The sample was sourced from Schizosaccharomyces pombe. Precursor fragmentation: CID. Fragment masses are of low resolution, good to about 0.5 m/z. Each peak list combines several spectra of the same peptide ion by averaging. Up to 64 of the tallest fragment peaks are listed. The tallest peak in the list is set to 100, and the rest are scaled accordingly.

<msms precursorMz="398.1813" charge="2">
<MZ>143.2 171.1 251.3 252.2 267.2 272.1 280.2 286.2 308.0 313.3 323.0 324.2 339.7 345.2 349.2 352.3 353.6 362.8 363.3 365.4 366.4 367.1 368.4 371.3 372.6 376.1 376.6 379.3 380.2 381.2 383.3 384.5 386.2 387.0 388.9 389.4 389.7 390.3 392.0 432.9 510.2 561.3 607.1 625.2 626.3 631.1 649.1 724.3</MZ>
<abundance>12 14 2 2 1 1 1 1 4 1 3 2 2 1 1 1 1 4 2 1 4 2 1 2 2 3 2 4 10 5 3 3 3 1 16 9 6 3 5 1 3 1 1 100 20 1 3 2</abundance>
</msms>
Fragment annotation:
143.2 → a2
171.1 → b2
362.8 → y6^2+
388.9 → precursor-H2O^2+
510.2 → y4
625.2 → y5
626.3 → y5 iso1
649.1 → b6
Shortlist:
1. AVDM[Oxidation]SEK	secure
Mods: oxidation on M4
Chemical formula: C31H54N8O14S
Calculated monoisotopic mass: 794.3480 Da
Matched intensity: 63%
Cleavages seen: 4 of 6
Species: Schizosaccharomyces pombe
Residues whose order the peaks leave open: M4-E6